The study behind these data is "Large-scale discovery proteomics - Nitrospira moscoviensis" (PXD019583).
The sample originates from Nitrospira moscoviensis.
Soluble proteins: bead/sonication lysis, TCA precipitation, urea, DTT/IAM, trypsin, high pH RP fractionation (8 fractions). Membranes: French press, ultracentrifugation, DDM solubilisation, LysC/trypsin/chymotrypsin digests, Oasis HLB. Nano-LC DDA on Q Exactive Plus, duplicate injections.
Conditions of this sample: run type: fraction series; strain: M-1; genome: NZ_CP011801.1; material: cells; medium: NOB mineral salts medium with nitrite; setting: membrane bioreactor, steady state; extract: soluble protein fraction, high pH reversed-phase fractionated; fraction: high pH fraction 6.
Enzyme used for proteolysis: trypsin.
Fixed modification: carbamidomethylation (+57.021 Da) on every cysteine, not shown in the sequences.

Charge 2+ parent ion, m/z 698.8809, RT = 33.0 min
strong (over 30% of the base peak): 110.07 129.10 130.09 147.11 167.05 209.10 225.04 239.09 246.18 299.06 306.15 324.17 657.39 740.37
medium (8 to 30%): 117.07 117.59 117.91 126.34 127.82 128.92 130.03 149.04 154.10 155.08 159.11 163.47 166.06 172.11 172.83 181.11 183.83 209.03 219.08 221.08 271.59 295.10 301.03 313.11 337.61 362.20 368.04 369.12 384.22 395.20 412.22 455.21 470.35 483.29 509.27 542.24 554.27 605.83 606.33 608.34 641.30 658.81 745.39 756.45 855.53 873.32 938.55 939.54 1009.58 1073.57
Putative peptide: SVHAM(ox)VVPGSGLVK
Posterior probability: 99%
Mods: oxidation on M5; Calculated mass: 1395.7544 Da; Cleavages seen: 8 of 13; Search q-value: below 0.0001; Source protein: 3-isopropylmalate dehydratase large subunit (leuC, A0A0K2GK01); Residues: 371-384; Protein's organism: Nitrospira moscoviensis; Precursor neutral mass: 1395.747 Da
Marked peaks: 110.07 imm. H; 129.10 y1-H2O+; 130.09 y1-NH3+; 147.11 y1+; 159.11 a2+; 246.18 y2+; 306.15 b3-H2O+; 324.17 b3+; 395.20 b4+; 412.22 int(PGSGL); 455.21 int(VHAM(ox)); 542.24 b5+; 605.83 y12++; 657.39 y7+; 740.37 b7+; 756.45 y8+; 855.53 y9+